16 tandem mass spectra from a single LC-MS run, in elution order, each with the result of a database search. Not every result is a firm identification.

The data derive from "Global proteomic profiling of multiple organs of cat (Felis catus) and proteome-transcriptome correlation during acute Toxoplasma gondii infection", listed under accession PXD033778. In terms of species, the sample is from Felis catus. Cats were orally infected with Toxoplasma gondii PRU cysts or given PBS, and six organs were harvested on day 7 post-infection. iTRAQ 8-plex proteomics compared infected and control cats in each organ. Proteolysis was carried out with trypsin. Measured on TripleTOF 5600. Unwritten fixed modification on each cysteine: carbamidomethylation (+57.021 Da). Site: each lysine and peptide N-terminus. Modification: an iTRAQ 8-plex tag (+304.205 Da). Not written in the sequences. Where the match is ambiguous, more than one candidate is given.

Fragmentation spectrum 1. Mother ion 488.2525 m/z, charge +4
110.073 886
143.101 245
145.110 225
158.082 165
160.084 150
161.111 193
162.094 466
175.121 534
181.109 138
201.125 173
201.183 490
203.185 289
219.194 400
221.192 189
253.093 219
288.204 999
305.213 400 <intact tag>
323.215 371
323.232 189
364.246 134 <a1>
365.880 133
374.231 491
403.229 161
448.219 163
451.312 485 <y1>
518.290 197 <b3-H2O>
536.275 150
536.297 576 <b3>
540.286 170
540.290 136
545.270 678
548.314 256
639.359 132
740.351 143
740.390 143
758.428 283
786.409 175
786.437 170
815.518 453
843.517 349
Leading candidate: SSGIENGAFQGM[+15.9949]K
Estimated confidence: 60%
Could also be: none

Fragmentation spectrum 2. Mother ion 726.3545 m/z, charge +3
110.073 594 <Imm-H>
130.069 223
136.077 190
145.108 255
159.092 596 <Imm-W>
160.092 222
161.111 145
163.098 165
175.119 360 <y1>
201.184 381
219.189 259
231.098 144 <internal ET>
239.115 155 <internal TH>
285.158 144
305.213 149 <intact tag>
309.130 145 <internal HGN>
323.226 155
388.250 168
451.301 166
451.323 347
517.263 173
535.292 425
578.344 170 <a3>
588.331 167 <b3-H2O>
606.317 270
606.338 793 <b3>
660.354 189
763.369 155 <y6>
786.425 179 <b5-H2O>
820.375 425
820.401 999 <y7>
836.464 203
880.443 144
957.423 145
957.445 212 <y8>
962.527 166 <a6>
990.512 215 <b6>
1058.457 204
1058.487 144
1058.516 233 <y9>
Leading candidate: TEAPTWETHGNLMTER
Estimated confidence: 90%
Could also be: none

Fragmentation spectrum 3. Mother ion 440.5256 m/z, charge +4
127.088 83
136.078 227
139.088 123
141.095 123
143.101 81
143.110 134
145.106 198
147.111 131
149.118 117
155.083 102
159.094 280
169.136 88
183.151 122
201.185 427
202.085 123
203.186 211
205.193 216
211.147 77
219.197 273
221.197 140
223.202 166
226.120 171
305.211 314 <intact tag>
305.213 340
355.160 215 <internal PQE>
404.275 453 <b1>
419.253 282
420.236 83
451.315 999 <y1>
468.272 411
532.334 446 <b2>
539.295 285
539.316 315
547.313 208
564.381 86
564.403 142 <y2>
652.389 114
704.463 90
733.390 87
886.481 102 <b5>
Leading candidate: VQPQEPLVLK
Estimated confidence: 99%
Could also be: none

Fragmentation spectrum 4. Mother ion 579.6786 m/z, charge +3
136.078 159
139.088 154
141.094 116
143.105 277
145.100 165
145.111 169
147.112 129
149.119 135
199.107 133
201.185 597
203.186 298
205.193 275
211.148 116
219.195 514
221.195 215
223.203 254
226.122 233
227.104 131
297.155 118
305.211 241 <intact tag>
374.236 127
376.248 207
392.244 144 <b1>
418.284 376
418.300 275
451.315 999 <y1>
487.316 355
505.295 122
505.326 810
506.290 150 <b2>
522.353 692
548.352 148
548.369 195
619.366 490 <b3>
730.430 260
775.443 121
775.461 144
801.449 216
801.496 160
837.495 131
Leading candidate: SNLPLTEINK
Estimated confidence: 90%
Could also be: none

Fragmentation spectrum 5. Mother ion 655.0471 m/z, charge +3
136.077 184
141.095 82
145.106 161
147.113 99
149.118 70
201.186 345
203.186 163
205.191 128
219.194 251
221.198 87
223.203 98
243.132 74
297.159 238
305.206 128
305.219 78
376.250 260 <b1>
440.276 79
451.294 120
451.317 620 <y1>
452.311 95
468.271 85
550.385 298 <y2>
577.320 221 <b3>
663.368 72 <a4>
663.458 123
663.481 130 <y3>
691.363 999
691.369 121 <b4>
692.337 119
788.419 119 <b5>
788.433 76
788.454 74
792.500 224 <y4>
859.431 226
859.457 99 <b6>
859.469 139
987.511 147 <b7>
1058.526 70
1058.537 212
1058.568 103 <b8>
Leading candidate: ASNNPAQAIEIVK
Estimated confidence: 99%
Could also be: none

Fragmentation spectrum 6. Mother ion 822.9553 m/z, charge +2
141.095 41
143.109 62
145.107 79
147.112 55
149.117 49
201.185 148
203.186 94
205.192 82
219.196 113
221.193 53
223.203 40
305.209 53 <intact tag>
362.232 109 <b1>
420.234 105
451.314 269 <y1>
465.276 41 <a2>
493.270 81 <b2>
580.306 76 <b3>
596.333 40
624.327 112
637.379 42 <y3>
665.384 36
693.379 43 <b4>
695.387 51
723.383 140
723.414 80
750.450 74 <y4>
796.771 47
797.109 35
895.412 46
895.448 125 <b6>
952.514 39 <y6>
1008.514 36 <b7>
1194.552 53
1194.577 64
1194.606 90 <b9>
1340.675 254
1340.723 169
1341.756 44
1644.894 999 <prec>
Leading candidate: GMSISDLADK
Estimated confidence: 99%
Could also be: none

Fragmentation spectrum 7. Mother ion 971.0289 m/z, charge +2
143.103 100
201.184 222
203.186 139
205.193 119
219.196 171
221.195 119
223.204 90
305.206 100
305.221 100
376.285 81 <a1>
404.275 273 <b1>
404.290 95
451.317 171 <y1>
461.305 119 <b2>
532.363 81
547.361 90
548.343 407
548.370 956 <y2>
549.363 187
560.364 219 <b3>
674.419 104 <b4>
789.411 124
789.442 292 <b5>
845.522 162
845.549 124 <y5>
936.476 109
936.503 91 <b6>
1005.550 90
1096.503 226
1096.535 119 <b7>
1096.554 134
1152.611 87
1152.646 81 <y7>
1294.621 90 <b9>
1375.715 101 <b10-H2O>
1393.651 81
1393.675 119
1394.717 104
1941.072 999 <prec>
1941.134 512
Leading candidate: VGVNDFCPTVPK
Estimated confidence: 99%
Could also be: none

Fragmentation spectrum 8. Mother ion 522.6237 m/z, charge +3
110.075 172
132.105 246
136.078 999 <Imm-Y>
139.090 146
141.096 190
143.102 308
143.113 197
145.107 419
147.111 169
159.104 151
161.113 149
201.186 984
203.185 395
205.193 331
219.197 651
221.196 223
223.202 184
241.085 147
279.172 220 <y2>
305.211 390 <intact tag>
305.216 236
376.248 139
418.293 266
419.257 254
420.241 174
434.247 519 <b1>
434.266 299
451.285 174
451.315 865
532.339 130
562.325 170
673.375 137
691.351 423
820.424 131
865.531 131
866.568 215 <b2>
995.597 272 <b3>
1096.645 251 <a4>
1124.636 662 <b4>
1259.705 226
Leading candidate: EKEEYFI
Estimated confidence: 95%
Could also be: none

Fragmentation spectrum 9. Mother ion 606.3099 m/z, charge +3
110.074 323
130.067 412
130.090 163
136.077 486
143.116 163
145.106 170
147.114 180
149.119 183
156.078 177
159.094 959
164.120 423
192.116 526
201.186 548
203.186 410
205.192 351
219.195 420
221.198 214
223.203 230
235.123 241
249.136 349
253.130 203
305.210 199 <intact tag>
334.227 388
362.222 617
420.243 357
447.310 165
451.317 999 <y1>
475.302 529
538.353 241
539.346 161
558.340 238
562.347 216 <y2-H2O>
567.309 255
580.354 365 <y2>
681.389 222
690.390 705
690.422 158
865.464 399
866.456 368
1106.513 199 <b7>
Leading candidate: NTLNEDDMEK
Estimated confidence: 90%
Could also be: none

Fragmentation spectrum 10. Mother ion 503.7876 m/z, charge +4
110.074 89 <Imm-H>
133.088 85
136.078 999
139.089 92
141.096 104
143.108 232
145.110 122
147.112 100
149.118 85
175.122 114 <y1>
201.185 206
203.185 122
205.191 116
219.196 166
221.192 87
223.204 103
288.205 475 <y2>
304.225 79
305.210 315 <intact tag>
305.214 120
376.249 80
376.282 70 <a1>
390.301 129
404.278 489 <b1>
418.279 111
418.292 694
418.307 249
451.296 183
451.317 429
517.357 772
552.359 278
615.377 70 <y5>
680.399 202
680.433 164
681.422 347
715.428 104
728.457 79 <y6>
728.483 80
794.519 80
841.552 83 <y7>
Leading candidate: VVTGGSDNHLILVDLR
Estimated confidence: 90%
Could also be: none

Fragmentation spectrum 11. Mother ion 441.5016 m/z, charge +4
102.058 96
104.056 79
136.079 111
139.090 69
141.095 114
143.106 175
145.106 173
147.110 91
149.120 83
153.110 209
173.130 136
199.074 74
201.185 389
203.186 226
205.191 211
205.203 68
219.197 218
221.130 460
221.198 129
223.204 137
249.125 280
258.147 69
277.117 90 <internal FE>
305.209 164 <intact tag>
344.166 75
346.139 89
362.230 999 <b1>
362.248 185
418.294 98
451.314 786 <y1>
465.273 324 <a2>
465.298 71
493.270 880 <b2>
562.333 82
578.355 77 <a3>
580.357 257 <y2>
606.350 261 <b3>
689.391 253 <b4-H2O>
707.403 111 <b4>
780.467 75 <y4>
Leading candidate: GMITFESLEK
Estimated confidence: 99%
Could also be: none

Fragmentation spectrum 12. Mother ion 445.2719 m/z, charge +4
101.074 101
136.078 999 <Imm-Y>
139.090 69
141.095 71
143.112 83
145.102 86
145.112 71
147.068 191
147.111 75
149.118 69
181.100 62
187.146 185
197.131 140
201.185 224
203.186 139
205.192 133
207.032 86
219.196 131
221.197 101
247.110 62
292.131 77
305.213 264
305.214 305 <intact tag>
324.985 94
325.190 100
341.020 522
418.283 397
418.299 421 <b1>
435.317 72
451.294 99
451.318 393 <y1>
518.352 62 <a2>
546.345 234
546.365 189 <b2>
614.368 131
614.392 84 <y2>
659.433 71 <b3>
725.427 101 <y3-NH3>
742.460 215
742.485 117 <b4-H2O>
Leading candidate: LQLTLYQYK
Estimated confidence: 98%
Could also be: none

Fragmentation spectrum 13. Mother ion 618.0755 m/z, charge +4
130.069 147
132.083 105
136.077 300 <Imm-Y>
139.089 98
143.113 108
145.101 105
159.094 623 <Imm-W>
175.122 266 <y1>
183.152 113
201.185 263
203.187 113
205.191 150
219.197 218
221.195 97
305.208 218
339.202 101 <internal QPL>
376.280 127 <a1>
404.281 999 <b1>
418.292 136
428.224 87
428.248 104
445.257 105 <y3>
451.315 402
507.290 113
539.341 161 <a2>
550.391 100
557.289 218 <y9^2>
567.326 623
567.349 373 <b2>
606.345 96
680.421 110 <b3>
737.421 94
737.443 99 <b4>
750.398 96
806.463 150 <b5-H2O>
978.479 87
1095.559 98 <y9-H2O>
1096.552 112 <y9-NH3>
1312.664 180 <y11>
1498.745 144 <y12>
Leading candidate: VYIGSFWAQPLQNTDNRR
Estimated confidence: 99%
Could also be: none

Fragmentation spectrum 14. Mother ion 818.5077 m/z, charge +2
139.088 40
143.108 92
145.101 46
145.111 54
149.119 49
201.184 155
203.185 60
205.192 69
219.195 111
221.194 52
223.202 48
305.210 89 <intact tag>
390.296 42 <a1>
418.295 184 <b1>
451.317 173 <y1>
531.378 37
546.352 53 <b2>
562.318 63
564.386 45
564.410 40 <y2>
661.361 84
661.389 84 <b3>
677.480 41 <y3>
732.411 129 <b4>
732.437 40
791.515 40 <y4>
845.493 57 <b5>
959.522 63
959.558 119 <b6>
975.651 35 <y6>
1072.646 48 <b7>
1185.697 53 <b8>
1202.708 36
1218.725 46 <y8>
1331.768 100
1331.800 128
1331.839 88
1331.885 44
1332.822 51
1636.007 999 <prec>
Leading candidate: LQDAINILK
Estimated confidence: 99%
Could also be: none

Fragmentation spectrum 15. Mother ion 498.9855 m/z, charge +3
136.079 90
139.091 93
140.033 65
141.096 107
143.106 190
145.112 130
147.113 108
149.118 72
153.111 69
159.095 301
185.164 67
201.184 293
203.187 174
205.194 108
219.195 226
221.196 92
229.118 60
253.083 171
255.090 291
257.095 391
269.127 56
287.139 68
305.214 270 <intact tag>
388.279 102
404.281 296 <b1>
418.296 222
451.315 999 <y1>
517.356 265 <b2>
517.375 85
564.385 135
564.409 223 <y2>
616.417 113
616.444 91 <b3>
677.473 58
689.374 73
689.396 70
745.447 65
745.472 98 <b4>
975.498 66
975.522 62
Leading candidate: VLVEWLK
Estimated confidence: 99%
Could also be: none

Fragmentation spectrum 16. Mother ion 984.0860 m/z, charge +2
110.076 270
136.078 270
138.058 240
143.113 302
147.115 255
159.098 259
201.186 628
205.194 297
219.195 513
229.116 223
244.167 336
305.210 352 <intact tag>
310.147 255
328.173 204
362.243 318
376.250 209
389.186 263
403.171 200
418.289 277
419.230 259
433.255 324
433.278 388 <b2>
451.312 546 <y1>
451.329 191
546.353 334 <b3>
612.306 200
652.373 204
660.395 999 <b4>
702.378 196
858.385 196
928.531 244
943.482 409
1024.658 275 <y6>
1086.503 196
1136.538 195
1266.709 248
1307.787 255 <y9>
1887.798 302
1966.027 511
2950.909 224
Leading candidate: GALNPADITVLFK
Estimated confidence: 90%
Could also be: none